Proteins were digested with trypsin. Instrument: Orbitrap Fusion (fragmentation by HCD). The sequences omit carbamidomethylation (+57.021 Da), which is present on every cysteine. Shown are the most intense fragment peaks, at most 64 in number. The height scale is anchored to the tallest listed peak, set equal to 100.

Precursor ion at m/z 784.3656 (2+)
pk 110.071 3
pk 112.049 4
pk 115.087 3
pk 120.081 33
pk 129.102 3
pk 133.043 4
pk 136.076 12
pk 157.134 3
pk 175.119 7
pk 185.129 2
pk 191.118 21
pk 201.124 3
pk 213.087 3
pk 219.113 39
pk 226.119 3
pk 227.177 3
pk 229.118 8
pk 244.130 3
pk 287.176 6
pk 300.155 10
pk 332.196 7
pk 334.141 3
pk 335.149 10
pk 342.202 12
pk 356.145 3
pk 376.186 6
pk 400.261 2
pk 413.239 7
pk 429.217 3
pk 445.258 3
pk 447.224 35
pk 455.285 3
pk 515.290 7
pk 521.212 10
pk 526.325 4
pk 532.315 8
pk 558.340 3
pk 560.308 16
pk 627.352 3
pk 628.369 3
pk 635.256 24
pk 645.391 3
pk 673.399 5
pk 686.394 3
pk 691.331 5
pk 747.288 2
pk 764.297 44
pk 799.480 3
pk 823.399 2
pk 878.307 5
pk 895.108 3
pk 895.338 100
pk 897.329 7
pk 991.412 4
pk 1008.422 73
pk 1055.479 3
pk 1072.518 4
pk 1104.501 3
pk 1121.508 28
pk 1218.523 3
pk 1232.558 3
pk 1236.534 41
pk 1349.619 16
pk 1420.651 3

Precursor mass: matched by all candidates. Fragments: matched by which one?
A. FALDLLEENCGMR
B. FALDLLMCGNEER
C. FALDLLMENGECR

C.

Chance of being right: 0.99
Interpreted peaks:
895.338	y7
1008.422	y8
764.297	y6
1236.534	y10
219.113	b2
447.224	b4
120.081	imm(F)
1121.508	y9
635.256	y5
191.118	a2
1349.619	y11
560.308	b5
342.202	LDL internal
521.212	y4
300.155	ALD internal
335.149	y2
229.118	LD internal
532.315	a5
175.119	y1
413.239	ALDL internal
332.196	b3
878.307	y7-NH3
133.043	imm(C(cam))
157.134	AL-CO internal
201.124	LD-CO internal
227.177	LL internal
1420.651	y12
1218.523	y10-H2O
455.285	LDLL internal
429.217	b4-H2O
185.129	AL internal